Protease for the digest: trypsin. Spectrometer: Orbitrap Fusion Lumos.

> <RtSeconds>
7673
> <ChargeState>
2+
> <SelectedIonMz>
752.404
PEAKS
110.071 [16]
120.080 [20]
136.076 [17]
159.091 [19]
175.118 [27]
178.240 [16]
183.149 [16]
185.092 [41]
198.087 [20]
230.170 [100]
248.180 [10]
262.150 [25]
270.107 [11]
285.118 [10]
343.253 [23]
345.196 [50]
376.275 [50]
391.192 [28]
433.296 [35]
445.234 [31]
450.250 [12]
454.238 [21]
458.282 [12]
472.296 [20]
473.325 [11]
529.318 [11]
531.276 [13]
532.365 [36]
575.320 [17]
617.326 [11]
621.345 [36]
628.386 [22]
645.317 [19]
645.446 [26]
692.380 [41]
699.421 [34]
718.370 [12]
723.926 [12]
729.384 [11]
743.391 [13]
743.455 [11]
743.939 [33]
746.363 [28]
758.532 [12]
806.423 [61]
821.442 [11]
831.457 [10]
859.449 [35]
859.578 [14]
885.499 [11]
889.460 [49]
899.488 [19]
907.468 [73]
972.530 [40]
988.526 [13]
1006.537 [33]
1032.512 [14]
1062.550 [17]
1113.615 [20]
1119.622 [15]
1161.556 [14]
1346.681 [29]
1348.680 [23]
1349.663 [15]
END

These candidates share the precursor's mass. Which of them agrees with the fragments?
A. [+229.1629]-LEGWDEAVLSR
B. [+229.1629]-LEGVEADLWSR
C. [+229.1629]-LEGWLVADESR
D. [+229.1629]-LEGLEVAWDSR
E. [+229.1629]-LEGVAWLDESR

Answer E: [+229.1629]-LEGVAWLDESR. Totals of matched b and y ions: 7 for A, 8 for B, 9 for C, 7 for D and 12 for E.

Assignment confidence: 99%
Peaks accounted for:
175.118,y1
262.150,y2
391.192,y3
1032.512,y9
1161.556,y10
343.253,b1
472.296,b2
529.318,b3
628.386,b4
699.421,b5
885.499,b6
1113.615,b8
743.391,precursor-H2O²⁺
159.091,imm W
230.170,cleaved tag
Probably co-isolated: [+229.1629]-DWNTLIVGK[+229.1629] (2+), giving y1 376.275, y2 433.296, b2 531.276, y3 532.365, b3 645.317, y4 645.446, b4 746.363, y5 758.532, b5 859.449, y6 859.578, b6 972.530